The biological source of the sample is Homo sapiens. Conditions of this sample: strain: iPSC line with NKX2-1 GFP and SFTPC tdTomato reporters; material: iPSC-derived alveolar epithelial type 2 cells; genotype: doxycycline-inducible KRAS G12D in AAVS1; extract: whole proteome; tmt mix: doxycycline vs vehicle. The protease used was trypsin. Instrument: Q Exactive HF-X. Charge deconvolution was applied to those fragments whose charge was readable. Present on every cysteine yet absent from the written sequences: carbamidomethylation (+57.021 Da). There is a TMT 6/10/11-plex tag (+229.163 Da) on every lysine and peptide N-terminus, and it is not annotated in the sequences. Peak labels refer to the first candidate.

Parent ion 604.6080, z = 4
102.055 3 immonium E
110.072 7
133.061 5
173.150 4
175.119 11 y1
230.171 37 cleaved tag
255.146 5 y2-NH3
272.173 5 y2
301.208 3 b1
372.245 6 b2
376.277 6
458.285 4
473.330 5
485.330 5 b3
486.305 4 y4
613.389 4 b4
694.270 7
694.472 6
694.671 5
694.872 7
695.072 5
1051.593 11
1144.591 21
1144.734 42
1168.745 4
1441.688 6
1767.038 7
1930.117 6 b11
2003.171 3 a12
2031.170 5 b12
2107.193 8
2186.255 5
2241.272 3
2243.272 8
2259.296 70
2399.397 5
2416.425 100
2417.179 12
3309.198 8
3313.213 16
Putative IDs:
* AALQAQKNCKETLPR (very likely)
PTMs: only the fixed ones
Calculated monoisotopic mass: 2414.4036 Da
Mass error: -0.3 ppm
Matched intensity: 20%
Bond coverage: 8 of 14
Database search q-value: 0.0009
Precursor neutral mass: 2414.403 Da